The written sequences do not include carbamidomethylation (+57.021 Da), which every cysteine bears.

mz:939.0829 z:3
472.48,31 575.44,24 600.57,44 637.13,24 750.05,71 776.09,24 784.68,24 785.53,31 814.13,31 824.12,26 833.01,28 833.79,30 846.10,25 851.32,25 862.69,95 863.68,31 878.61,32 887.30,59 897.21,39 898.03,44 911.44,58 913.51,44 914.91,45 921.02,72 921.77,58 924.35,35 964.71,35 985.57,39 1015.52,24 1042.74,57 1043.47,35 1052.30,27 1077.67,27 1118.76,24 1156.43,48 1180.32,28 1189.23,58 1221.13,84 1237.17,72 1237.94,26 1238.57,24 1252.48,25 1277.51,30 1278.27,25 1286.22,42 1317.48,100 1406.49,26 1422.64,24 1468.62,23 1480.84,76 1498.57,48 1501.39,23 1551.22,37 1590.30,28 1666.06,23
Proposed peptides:
- GPADFGWDPVFQPDGFDQTYAEMPK (high)
Modified residues: none; Elemental formula: C130H175N29O40S; Calculated mass: 2814.2272 Da; Share of listed intensity explained: 31%; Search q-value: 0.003; Neutral mass: 2814.227 Da
Explained peaks: 575.44 (y5); 1498.57 (y13); 750.05 (y13++); 814.13 (y14++); 887.30 (y15++); 985.57 (y17++); 1042.74 (y18++); 846.10 (b8); 1317.48 (b12); 1156.43 (b21++); 1221.13 (b22++); 784.68 (b15-H2O++); 1277.51 (b23-H2O++); 1286.22 (y11 or b23++)

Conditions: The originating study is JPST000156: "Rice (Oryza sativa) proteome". The sample material stems from Oryza sativa. Sample conditions: material: undifferentiated cultured cells; extract: tryptic digest. Proteins were proteolysed with trypsin. Instrument = LTQ Orbitrap. The fragment scans are low resolution (about ±0.5 m/z).